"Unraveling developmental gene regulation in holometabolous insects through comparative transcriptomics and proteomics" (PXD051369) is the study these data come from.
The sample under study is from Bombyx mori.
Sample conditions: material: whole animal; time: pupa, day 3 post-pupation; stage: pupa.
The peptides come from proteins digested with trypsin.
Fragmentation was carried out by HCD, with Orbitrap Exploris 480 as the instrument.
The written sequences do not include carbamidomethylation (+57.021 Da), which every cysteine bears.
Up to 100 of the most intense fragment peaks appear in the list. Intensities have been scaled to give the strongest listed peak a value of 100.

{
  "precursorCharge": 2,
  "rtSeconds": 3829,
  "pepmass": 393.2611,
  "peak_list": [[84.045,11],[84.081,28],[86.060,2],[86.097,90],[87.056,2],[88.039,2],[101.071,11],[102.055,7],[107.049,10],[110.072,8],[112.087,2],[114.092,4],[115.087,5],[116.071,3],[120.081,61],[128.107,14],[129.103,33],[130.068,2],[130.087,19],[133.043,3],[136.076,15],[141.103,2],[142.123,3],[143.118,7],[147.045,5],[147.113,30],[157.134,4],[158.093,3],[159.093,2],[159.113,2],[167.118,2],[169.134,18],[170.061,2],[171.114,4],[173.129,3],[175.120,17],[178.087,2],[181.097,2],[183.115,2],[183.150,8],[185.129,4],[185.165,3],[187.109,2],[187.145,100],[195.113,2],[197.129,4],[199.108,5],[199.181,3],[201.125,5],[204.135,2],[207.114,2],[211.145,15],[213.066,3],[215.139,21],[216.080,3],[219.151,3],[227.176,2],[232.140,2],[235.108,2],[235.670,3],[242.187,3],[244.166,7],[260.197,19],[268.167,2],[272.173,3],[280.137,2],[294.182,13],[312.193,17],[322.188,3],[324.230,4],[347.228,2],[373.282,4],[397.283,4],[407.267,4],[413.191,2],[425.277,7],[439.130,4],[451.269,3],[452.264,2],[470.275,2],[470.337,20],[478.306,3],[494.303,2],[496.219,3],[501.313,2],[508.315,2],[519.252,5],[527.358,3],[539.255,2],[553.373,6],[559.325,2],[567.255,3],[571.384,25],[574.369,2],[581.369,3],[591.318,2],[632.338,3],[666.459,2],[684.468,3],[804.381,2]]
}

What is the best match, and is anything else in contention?
TLTPLIK
Probability correct: 0.95
Competing matches: TITPILK - 0.05

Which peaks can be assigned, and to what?
84.081 -> immonium K-17; 86.097 -> immonium L/I; 129.103 -> y1-18; 130.087 -> y1-17; 147.113 -> y1; 171.114 -> internal TP-28; 181.097 -> internal TP-18; 183.150 -> internal PL-28; 187.145 -> a2; 197.129 -> b2-18; 199.108 -> internal TP; 199.181 -> internal LI-28; 211.145 -> internal PL; 215.139 -> b2; 227.176 -> internal LI; 235.670 -> y4^2; 242.187 -> y2-18; 260.197 -> y2; 294.182 -> internal LTP-18; 312.193 -> internal LTP; 324.230 -> internal PLI; 373.282 -> y3; 425.277 -> internal LTPL; 470.337 -> y4; 508.315 -> b5-18; 553.373 -> y5-18; 571.384 -> y5; 666.459 -> y6-18; 684.468 -> y6

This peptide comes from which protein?
non-specific serine/threonine protein kinase (A0A8R2M732), residues 481 to 487 (other genes whose proteins hold it: 1).